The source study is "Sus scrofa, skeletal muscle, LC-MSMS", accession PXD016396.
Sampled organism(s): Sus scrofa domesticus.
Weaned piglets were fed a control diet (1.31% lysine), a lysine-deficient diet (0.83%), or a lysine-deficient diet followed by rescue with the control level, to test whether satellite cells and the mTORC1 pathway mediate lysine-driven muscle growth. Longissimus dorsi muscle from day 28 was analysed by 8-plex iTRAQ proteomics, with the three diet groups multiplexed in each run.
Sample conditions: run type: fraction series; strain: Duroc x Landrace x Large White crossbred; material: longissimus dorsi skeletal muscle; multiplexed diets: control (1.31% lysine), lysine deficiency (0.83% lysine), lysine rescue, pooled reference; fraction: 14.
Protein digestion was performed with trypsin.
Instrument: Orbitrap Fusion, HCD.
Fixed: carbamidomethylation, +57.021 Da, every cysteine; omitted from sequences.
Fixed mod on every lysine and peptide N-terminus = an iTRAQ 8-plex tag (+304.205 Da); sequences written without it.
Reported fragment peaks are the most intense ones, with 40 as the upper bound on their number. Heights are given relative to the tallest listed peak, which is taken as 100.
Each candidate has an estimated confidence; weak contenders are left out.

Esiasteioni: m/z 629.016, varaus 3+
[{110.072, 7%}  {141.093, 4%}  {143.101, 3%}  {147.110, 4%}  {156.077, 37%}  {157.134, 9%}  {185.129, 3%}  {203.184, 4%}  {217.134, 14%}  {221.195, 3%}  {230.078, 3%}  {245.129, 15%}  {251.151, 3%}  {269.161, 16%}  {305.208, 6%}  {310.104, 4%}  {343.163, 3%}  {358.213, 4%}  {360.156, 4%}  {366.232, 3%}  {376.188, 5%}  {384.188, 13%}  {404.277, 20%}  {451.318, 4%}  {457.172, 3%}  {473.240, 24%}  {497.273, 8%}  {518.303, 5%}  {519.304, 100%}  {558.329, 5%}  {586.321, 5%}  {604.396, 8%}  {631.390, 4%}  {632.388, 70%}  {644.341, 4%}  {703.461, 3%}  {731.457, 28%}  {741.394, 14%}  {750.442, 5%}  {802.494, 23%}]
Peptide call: VDIVAINDPFIDLH
Conf.: confident
Formula: C80[13C]7H137N20[15N]O25
Backbone bonds with an ion: 11 of 13
Measured neutral mass: 1884.026 Da
Termini: one end was not made by the enzyme
Residues the ladder does not order: I6-D8
Fragment ions: [(156.08, "y1"), (269.16, "y2"), (384.19, "y3"), (497.27, "y4"), (644.34, "y5"), (741.39, "y6"), (404.28, "b1"), (519.30, "b2"), (632.39, "b3"), (731.46, "b4"), (802.49, "b5"), (251.15, "y2-H2O"), (604.40, "a3"), (157.13, "int(AI-CO)"), (185.13, "int(AI)"), (217.13, "int(PF-CO)"), (230.08, "int(ND)"), (245.13, "int(PF)"), (343.16, "int(IND)"), (358.21, "int(PFI)"), (360.16, "int(DPF)"), (376.19, "int(FID)"), (473.24, "int(DPFI)"), (586.32, "int(PFIDL)"), (110.07, "imm(H)")]